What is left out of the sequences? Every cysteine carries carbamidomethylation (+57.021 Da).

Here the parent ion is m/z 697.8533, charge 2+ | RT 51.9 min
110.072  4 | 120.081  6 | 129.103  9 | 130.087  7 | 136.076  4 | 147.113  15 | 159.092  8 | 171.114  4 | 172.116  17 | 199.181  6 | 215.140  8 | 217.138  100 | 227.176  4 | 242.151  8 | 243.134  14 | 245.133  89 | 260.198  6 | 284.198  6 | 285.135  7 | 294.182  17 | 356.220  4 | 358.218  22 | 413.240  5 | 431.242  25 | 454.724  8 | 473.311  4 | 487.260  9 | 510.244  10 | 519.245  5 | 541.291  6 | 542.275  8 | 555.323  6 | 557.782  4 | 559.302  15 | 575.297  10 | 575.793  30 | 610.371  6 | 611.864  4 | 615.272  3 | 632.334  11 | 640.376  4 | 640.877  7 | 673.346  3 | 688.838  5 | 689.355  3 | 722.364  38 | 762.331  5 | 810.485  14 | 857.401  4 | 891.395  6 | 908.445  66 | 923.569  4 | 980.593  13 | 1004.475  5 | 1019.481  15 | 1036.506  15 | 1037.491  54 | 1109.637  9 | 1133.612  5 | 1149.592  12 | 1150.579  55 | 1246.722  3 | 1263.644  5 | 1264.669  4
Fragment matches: imm(H) (110.072), imm(F) (120.081), y1-H2O (129.103), y1-NH3 (130.087), imm(Y) (136.076), y1 (147.113), imm(W) (159.092), int(LL-CO) (199.181), int(LQ[+0.9840]-CO) (215.140), a2 (217.138), int(LL) (227.176), int(LQ[+0.9840]) (243.134), b2 (245.133), int(HF) (285.135), y2 (294.182), int(LLQ[+0.9840]) (356.220), b3 (358.218), y3 (431.242), y6++ (454.724), b4 (487.260), y7++ (519.245), y4-H2O (541.291), y4-NH3 (542.275), y4 (559.302), y8++ (575.793), int(WYQH) (615.272), y9++ (632.334), b5 (673.346), prec-H2O++ (688.838), y5 (722.364), y6 (908.445), y7 (1037.491), y8 (1150.579), y9 (1263.644)
Putative peptide: MLLQ[+0.9840]WYQHFK [very strong, 99%]
PTMs: deamidation on Q4; Calculated monoisotopic mass: 1393.6853 Da; Precursor error: +4.8 ppm; Share of listed intensity explained: 75%; Bond coverage: 9 of 9; From protein: Ribitol-5-phosphate xylosyltransferase 1 (RXYLT1, Q9Y2B1); Taxon: Homo sapiens; Neutral mass: 1393.692 Da

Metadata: The biological material was derived from Homo sapiens. Protease used: trypsin. Frag. method: HCD.